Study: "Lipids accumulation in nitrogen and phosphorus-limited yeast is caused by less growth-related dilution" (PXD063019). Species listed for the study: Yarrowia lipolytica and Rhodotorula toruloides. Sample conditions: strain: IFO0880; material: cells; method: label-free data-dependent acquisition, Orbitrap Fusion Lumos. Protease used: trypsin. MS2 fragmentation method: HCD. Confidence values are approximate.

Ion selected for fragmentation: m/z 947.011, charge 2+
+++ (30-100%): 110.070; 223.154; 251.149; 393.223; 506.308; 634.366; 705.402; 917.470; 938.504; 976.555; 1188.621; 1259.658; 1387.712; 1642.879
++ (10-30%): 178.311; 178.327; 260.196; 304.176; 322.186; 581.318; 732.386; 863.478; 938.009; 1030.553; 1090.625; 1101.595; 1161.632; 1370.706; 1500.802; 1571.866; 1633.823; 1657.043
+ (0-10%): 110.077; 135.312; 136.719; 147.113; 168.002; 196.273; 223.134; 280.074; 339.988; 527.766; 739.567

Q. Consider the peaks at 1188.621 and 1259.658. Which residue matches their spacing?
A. The step is 71.037; alanine (A) has residue mass 71.037 and matches it.

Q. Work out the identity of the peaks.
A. 147.113 y1 | 260.196 y2 | 732.386 y6 | 917.470 y8 | 1030.553 y9 | 1101.595 y10 | 1188.621 y11 | 1259.658 y12 | 1387.712 y13 | 1500.802 y14 | 1642.879 y16 | 251.149 b2 | 322.186 b3 | 393.223 b4 | 506.308 b5 | 634.366 b6 | 705.402 b7 | 863.478 b9 | 976.555 b10 | 1161.632 b12 | 581.318 b12²⁺ | 1633.823 b16 | 1370.706 y13-NH3 | 304.176 b3-H2O | 223.154 a2 | 938.009 parent-H2O²⁺ | 938.504 parent-NH3²⁺ | 110.070 imm(H)

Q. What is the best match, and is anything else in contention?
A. HIAALQASAINASQEQLK
ID confidence: 99%

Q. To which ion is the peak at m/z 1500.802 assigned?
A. The peak at m/z 1500.802 is the ion y14, which here means the last 14 residues (LQASAINASQEQLK), charge 1+.

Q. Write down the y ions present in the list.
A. y1, y2, y6, y8, y9, y10, y11, y12, y13, y14 and y16.